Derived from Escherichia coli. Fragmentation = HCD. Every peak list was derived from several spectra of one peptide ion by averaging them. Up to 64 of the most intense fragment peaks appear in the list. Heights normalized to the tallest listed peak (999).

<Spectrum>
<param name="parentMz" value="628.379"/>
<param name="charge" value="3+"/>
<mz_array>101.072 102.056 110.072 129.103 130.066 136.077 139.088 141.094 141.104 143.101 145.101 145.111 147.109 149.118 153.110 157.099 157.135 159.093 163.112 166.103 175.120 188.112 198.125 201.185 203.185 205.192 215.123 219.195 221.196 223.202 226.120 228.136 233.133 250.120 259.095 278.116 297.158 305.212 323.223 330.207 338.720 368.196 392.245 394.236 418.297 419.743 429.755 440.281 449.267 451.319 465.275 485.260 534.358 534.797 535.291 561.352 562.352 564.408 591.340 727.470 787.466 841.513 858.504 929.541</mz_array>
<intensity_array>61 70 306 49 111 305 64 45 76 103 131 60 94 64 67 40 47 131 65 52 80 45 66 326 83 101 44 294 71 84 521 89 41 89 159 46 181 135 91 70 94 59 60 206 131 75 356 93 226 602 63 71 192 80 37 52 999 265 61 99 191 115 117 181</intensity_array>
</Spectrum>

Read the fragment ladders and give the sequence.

Neutral mass 1882.115 Da (precursor m/z 628.379, 3+).

y series read C-terminus first; origin at water plus a proton (19.018):
y1 451.319: +432.301 = K(+304.21)
y2 564.408: +113.089 = L/I
y3 727.470: +163.062 = Y
y4 841.513: +114.043 = N
Final y -> MH+: 1041.61 = unidentified residues

Reading from the N-terminal end, the b series starts at a proton (1.007):
b1 392.245: +391.238 = S with the terminal +304.21
b2 449.267: +57.022 = G
b3 562.352: +113.085 = L/I
b5 787.466: +225.114 = perhaps P + Q (order unknown)
b6 858.504: +71.038 = A
b7 929.541: +71.037 = A

Given the precursor mass, the b ion at 929.541 and the y ion at 841.513 break bonds that are 113.08 apart: L/I

Combined: [iTRAQ8plex]-SGL[225.114 Da]AALNYLK[iTRAQ8plex]. These steps give only the mass of each gap. L = Leu or Ile.

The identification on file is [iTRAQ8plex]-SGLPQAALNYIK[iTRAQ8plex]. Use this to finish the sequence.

- PQ: calculated 225.111, observed 225.114
The peptide's calculated mass is 1882.114 Da.

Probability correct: 99%
Labelled peaks: 451.32 [y1], 564.41 [y2], 727.47 [y3], 841.51 [y4], 392.25 [b1], 449.27 [b2], 562.35 [b3], 787.47 [b5], 858.50 [b6], 929.54 [b7], 534.36 [a3], 297.16 [int(PQA)], 368.20 [int(PQAA)], 101.07 [imm(Q)], 136.08 [imm(Y)], 305.21 [tag ion]